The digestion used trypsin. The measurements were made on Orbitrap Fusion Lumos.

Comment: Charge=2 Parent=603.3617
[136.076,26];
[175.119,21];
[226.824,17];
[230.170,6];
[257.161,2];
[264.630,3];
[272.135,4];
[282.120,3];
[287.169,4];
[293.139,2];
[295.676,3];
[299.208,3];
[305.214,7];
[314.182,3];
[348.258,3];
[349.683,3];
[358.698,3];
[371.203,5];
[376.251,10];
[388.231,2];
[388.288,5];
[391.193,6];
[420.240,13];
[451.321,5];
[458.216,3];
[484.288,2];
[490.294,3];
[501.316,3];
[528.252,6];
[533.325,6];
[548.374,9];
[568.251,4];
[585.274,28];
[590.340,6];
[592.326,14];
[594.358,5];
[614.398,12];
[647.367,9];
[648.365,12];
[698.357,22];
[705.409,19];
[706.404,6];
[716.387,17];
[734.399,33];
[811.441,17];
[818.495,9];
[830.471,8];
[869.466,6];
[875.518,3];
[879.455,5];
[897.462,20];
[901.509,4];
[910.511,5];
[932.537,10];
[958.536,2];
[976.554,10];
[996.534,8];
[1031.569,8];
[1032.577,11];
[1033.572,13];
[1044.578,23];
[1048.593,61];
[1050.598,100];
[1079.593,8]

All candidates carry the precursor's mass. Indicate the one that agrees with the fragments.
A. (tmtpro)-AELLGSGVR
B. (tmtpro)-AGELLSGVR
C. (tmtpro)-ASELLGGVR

Answer: C, (tmtpro)-ASELLGGVR. Looking at matched b and y ions, we get 5 for A, 5 for B and 11 for C.

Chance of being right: 99%
Interpreted peaks: 175.119 is y1, 388.231 is y4, 501.316 is y5, 614.398 is y6, 830.471 is y8, 376.251 is b1, 592.326 is b3, 705.409 is b4, 818.495 is b5, 875.518 is b6, 932.537 is b7, 257.161 is y2-NH3, 314.182 is y3-NH3, 371.203 is y4-NH3, 484.288 is y5-NH3, 348.258 is a1, 594.358 is parent-H2O^2, 305.214 is whole tag
Likely also present: (tmtpro)-DLGGSYVLIGHSER (3+, m/z 602.99): 391.193 is y3, 528.252 is y4, 533.325 is b2, 585.274 is y5, 647.367 is b4, 698.357 is y6, 734.399 is b5, 811.441 is y7, 897.462 is b6, 910.511 is y8, 996.534 is b7